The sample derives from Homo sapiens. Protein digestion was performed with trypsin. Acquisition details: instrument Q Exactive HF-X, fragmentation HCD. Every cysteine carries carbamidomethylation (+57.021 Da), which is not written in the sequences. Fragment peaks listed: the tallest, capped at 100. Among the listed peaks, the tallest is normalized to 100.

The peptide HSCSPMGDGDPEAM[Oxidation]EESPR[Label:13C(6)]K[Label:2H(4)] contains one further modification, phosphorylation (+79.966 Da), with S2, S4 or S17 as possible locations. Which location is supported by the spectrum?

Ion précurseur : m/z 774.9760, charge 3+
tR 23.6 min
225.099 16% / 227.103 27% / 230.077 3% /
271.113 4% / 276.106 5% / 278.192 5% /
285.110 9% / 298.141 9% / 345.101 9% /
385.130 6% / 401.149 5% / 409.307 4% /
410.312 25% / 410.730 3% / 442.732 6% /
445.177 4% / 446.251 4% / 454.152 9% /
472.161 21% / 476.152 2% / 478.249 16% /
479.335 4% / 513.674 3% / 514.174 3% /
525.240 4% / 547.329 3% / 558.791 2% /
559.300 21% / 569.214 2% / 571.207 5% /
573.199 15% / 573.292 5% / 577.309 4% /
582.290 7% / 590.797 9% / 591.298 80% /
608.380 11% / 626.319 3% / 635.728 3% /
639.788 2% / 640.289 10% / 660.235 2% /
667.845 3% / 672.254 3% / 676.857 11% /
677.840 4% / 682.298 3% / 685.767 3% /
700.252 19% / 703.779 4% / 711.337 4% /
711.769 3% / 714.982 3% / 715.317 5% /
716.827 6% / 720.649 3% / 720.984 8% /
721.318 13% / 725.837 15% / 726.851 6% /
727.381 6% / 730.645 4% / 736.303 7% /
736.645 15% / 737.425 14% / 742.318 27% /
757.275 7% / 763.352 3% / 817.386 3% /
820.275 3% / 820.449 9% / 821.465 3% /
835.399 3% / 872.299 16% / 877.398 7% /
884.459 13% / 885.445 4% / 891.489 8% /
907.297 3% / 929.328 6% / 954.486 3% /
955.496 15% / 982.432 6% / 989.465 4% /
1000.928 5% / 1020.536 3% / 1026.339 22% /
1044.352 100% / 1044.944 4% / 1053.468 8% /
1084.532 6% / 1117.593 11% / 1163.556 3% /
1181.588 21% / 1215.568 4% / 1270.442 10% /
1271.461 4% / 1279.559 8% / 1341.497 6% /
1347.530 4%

The modification must be on S17, not on S4, to fit b4 at 472.161, b6 at 700.252 and b10 at 1044.352. Evidence: b4 at 472.161, b6 at 700.252 and b10 at 1044.352. Fits S17. Does not fit S2. The site is S17: HSCSPMGDGDPEAM[Oxidation]EES[Phospho]PR[Label:13C(6)]K[Label:2H(4)].

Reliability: 99%
Fragment annotation: 410.312 (y3) | 577.309 (y4) | 835.399 (y6) | 982.432 (y7) | 1053.468 (y8) | 1279.559 (y10) | 640.289 (y10^2) | 225.099 (b2) | 385.130 (b3) | 472.161 (b4) | 569.214 (b5) | 285.110 (b5^2) | 700.252 (b6) | 757.275 (b7) | 872.299 (b8) | 929.328 (b9) | 1044.352 (b10) | 571.207 (b11^2) | 1270.442 (b12) | 635.728 (b12^2) | 1341.497 (b13) | 479.335 (y4-98) | 559.300 (y4-18) | 608.380 (y5-98) | 737.425 (y6-98) | 817.386 (y6-18) | 884.459 (y7-98) | 442.732 (y7-98^2) | 955.496 (y8-98) | 989.465 (y8-64) | 478.249 (y8-98^2) | 1084.532 (y9-98) | 1181.588 (y10-98) | 1215.568 (y10-64) | 591.298 (y10-98^2) | 763.352 (y14-98^2) | 877.398 (y16-98^2) | 1000.928 (y18-98^2) | 454.152 (b4-18) | 276.106 (b5-18^2) | 1026.339 (b10-18) | 513.674 (b10-18^2) | 742.318 (parent-98^3) | 227.103 (internal PE) | 230.077 (internal GDG) | 298.141 (internal PEA) | 345.101 (internal GDGD) | 401.149 (internal PMGD) | 445.177 (internal PEAM[Oxidation]) | 573.199 (internal PMGDGD) | 514.174 (b10-18^2 M+1)